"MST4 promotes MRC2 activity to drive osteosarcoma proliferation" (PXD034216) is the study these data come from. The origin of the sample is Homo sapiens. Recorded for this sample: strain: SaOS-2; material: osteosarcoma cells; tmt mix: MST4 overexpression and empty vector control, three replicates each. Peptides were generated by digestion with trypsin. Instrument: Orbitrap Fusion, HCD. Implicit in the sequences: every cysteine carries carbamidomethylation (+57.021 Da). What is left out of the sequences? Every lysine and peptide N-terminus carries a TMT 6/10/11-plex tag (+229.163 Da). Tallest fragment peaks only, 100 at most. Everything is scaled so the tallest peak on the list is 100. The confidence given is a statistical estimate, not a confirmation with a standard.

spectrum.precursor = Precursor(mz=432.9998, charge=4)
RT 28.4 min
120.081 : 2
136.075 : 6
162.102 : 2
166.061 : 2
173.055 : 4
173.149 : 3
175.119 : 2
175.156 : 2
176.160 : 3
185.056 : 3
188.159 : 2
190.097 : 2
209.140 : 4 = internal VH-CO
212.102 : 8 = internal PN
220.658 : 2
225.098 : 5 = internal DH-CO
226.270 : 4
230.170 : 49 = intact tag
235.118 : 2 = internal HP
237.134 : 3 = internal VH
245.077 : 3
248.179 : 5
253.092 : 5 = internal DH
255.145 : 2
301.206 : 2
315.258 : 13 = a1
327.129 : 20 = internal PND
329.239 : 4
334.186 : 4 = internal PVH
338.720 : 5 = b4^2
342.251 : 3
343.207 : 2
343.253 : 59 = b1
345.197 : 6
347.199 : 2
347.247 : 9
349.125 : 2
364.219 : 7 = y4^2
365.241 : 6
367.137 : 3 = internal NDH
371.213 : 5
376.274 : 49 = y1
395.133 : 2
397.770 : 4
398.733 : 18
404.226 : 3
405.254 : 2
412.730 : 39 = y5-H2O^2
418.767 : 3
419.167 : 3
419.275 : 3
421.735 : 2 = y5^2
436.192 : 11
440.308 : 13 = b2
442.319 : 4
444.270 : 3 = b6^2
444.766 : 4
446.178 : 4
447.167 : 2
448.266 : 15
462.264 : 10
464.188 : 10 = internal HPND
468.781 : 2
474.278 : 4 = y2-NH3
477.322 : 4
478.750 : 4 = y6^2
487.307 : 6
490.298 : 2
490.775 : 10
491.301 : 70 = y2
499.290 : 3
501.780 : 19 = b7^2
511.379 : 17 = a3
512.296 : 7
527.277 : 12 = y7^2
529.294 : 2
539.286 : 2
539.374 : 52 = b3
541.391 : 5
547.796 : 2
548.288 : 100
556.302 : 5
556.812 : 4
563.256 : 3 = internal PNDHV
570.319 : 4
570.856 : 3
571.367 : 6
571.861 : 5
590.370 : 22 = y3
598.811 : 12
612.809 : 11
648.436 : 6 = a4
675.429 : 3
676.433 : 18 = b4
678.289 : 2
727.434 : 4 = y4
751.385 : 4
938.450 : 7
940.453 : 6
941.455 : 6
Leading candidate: IPVHPNDHVN(deam)K 0.99
PTMs: deamidation on N10
Molecular formula: C72[13C]8H127N19[15N]2O21
Calculated mass: 1727.9724 Da
Precursor error: -1.4 ppm
Share of listed intensity explained: 57%
Backbone bonds with an ion: 10 of 10
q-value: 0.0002
Source protein: Fumarate hydratase, mitochondrial (FH, P07954)
Protein positions: 173-183
Organism: Homo sapiens
Order not shown by the fragments: none